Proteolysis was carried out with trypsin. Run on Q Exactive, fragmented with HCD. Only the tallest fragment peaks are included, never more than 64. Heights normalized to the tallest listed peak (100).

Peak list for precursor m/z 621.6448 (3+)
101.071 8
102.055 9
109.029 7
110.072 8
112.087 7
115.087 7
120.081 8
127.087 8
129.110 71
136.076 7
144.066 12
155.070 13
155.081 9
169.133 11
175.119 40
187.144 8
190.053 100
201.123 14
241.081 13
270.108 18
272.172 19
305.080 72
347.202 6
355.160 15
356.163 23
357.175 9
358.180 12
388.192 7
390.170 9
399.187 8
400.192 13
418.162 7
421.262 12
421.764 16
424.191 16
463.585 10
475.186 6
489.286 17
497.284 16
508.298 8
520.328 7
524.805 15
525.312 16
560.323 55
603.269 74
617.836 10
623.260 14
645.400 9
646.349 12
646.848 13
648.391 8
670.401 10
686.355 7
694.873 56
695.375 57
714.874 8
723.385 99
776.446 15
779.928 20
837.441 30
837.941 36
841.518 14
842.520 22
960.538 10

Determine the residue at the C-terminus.
R, arginine.

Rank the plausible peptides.
1. [Acetyl]-M[Oxidation]DLGPGDAAGGGPLAPRPR [99%]

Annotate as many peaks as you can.
175.119 -> y1; 272.172 -> y2; 489.286 -> y10++; 524.805 -> y11++; 560.323 -> y12++; 617.836 -> y13++; 646.349 -> y14++; 694.873 -> y15++; 723.385 -> y16++; 779.928 -> y17++; 837.441 -> y18++; 190.053 -> b1; 305.080 -> b2; 418.162 -> b3; 475.186 -> b4; 508.298 -> y4-NH3; 960.538 -> y10-NH3; 686.355 -> y15-NH3++; 714.874 -> y16-NH3++; 241.081 -> b2-CH4SO; 390.170 -> a3; 127.087 -> internal GP-CO; 155.081 -> internal GP; 270.108 -> internal PGD; 112.087 -> imm R-NH3; 646.848 -> y14++ iso1; 695.375 -> y15++ iso1; 837.941 -> y18++ iso1

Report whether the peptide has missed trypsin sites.
Count: 0.

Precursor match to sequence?
Referenced to the computed m/z of 621.6441, the error is +1.1 ppm.

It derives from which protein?
Ubiquitin carboxyl-terminal hydrolase 43 (USP43, Q70EL4), residues 1 to 19.

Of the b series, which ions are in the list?
b1, b2, b3 and b4.